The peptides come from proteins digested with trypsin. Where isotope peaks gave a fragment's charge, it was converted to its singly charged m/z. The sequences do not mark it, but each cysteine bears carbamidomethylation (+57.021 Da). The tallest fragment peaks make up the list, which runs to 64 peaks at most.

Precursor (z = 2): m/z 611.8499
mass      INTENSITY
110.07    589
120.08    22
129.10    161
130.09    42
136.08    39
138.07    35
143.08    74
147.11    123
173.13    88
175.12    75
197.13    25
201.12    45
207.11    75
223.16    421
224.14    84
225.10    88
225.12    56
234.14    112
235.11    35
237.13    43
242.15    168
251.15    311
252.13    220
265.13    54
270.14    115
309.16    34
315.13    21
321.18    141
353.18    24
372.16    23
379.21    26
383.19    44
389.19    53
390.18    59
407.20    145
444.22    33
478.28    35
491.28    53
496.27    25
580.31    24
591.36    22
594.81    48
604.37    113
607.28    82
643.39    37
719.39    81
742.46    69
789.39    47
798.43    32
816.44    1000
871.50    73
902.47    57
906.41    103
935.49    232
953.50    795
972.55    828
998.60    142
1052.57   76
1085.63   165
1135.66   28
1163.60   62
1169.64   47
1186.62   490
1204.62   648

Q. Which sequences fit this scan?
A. HITEVVQQIR
Est. probability: 0.99

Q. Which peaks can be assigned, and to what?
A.
Imm-H: 110.07
y1: 175.12
a2: 223.16
b2: 251.15
b5: 580.31
y5: 643.39
y6: 742.46
y7: 871.50
b8: 935.49
y8: 972.55
y9: 1085.63